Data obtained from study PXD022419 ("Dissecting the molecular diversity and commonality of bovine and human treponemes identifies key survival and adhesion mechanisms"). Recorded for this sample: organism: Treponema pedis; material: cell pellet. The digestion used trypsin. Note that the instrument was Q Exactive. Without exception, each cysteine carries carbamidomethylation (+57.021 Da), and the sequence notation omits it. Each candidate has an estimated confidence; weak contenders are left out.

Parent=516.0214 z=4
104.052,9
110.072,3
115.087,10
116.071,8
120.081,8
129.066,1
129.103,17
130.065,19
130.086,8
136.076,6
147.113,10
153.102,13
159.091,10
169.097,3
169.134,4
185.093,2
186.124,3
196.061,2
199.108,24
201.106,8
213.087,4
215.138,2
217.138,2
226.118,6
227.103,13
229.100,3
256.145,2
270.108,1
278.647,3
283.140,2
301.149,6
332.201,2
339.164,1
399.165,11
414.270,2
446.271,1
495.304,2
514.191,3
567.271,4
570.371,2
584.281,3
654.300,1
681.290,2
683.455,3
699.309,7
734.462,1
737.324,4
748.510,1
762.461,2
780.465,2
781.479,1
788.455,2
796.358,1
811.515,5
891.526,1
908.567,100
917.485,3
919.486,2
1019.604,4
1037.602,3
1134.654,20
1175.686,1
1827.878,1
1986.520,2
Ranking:
1) GKDPWDPMPEPQIRPAVK, probability 99%
Modifications: none | Chemical formula: C93H145N25O26S | Intensity explained: 72% | From protein: Peptidase M16 domain-containing protein (TPE_0593, S6A825) | Neutral mass: 2060.056 Da | Order not shown by the fragments: G1-K2, P4-W5, P15-V17
Marked peaks: 147.113 (y1), 414.270 (y4), 570.371 (y5), 683.455 (y6), 811.515 (y7), 908.567 (y8), 1037.602 (y9), 1134.654 (y10), 186.124 (b2), 301.149 (b3), 584.281 (b5), 699.309 (b6), 796.358 (b7), 129.103 (y1-H2O), 130.086 (y1-NH3), 446.271 (y8-NH3²⁺), 1019.604 (y9-H2O), 169.097 (b2-NH3), 283.140 (b3-H2O), 681.290 (b6-H2O), 185.093 (internal DP-CO), 199.108 (internal PE-CO), 201.106 (internal PM-CO), 213.087 (internal DP), 226.118 (internal PQ), 227.103 (internal PE), 229.100 (internal PM), 399.165 (internal DPW), 495.304 (internal PQIR), 514.191 (internal DPWD), 104.052 (imm(M)), 159.091 (imm(W))